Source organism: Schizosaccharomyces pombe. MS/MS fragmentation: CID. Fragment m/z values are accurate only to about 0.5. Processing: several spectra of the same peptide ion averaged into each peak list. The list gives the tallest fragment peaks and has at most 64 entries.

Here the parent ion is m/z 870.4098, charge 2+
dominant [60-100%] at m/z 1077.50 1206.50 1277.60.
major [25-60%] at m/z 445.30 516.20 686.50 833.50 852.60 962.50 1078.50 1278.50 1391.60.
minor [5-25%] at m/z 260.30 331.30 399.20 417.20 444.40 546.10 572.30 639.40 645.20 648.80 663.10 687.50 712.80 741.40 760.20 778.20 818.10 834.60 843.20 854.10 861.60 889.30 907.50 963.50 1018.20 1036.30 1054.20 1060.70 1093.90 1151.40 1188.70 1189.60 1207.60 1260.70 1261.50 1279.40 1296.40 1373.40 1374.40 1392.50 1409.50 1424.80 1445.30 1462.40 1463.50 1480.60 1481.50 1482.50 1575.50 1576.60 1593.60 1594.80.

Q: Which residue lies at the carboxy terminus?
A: K, that is, lysine.

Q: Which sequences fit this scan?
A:
  EEGFAEDEFNQLALK (confidence 99%)

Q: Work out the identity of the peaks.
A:
y2: 260.30
y3: 331.30
y7^2: 417.20
y4: 444.40
b4-H2O: 445.30
b5-H2O: 516.20
y5: 572.30
y11^2: 639.40
b6-H2O: 645.20
b6: 663.10
y6: 686.50
y6+i: 687.50
y12^2: 712.80
y13^2: 741.40
b7-H2O: 760.20
b7: 778.20
y7: 833.50
y7+i: 834.60
precursor-H2O^2: 861.60
b8-H2O: 889.30
b8: 907.50
y8: 962.50
y8+i: 963.50
b9-H2O: 1036.30
b9: 1054.20
y9: 1077.50
y9+i: 1078.50
b10-NH3: 1151.40
y10-H2O: 1188.70
y10-H2O+i: 1189.60
y10: 1206.50
y10+i: 1207.60
y11-NH3: 1260.70
y11-NH3+i: 1261.50
y11: 1277.60
y11+i: 1278.50
b11: 1296.40
b12-H2O: 1391.60
b12: 1409.50
y12: 1424.80
b13: 1480.60
y13: 1481.50
y13+i: 1482.50
b14: 1593.60

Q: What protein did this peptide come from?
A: Uncharacterized membrane protein C757.15 (SPCC757.15, C6Y4C7), residues 55 to 69.

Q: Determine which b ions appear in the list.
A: b6, b7, b8, b9, b11, b12, b13 and b14.